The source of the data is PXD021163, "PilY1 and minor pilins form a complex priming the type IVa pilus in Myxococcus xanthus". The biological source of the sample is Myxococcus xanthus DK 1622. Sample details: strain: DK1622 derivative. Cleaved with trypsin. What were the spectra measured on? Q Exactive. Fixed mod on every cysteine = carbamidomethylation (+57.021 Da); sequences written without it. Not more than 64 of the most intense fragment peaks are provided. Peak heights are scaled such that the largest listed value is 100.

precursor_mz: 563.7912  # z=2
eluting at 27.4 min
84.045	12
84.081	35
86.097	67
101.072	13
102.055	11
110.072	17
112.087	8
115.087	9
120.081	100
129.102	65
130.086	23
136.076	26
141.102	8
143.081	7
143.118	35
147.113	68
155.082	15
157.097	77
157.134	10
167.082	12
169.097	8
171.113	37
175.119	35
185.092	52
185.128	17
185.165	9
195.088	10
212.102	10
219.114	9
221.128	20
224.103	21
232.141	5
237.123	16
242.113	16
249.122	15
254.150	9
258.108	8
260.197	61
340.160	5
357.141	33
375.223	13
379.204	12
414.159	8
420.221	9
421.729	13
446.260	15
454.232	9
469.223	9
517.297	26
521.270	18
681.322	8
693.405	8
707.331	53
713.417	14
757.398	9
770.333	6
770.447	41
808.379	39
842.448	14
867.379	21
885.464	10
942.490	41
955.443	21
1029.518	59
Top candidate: PSGDGPVAADLK
Confidence: confident, 99%
Elemental formula: C48H79N13O18 | Theoretical neutral mass: 1125.5666 Da | Error: +1.1 ppm | Order taken from the database: P6-V7
Fragment matches: 84.08 (Imm-K-NH3), 86.10 (Imm-L/I), 115.09 (internal AA-CO), 129.10 (y1-H2O), 130.09 (y1-NH3), 143.08 (internal AA), 143.12 (internal VA-CO), 147.11 (y1), 155.08 (internal GP), 157.10 (a2), 167.08 (b2-H2O), 171.11 (internal VA), 185.09 (b2), 224.10 (b3-H2O), 242.11 (b3), 254.15 (internal GPV), 258.11 (internal AAD), 260.20 (y2), 357.14 (b4), 375.22 (y3), 414.16 (b5), 446.26 (y4), 454.23 (internal PVAAD), 517.30 (y5), 681.32 (b8), 713.42 (y7), 770.45 (y8), 867.38 (b10), 885.46 (y9), 942.49 (y10), 1029.52 (y11)